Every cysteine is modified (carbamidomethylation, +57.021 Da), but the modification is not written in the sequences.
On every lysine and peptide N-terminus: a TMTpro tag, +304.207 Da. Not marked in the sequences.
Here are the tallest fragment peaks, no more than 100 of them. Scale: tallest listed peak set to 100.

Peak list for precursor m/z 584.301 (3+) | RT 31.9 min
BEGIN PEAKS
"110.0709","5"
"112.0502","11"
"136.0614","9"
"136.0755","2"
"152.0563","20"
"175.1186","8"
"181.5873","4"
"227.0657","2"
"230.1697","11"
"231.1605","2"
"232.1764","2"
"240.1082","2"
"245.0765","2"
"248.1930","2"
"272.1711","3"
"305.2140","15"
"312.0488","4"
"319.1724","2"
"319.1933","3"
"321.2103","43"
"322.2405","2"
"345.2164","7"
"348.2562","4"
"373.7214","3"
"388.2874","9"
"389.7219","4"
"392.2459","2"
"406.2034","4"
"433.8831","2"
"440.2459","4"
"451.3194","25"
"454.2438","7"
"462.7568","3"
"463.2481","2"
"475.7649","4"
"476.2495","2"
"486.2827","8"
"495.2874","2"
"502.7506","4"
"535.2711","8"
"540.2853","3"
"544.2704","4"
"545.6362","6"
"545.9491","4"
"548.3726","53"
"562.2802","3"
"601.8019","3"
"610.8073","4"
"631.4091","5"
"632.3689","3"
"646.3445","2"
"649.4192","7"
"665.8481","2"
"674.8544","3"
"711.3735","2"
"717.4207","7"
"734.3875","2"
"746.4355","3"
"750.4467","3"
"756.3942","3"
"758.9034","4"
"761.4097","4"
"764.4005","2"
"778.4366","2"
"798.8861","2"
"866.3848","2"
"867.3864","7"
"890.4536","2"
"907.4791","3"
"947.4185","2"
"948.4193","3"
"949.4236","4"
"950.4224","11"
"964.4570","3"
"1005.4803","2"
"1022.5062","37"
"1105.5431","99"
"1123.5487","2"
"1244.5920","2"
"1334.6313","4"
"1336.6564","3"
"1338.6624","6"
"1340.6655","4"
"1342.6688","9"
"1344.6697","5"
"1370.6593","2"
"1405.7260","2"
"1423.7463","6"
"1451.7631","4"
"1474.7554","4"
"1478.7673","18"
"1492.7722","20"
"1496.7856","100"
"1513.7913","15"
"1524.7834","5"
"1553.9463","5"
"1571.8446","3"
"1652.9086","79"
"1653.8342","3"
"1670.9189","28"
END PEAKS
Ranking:
#1 RTSEEDT[Phospho]PK (confident)
Molecular formula: C58[13C]14H122N15[15N]4O28P | Monoisotopic mass: 1749.8795 Da | Matched intensity: 31% | Backbone bonds with an ion: 6 of 8 | From protein: Inhibitor of growth protein 5 (Ing5, Q9D8Y8) | Residues: 146-154 | Observed mass: 1749.881 Da | Residues whose order the peaks leave open: T2-E4
What each peak is: 451.3194 -> y1 | 548.3726 -> y2 | 231.1605 -> b1²⁺ | 778.4366 -> b4 | 389.7219 -> b4²⁺ | 907.4791 -> b5 | 454.2438 -> b5²⁺ | 1022.5062 -> b6 | 631.4091 -> y3-H3PO4 | 711.3735 -> y3-H2O | 746.4355 -> y4-H3PO4 | 373.7214 -> y4-H3PO4²⁺ | 632.3689 -> b3-NH3 | 761.4097 -> b4-NH3 | 890.4536 -> b5-NH3 | 1005.4803 -> b6-NH3 | 502.7506 -> b6-H2O²⁺ | 1105.5431 -> b7-H3PO4 | 601.8019 -> b8-H3PO4²⁺ | 750.4467 -> a4 | 305.2140 -> whole tag

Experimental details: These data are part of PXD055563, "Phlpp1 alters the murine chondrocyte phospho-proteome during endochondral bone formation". The sample originates from Mus musculus. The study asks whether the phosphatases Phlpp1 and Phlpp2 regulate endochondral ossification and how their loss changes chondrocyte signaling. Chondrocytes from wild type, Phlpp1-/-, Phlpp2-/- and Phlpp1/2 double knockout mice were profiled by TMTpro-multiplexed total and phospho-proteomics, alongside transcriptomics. Recorded for this sample: material: chondrocytes; extract: phosphopeptide enriched (Fe-NTA); fraction: 02. Proteins were subjected to digestion with trypsin. These spectra were measured on Orbitrap Fusion Lumos.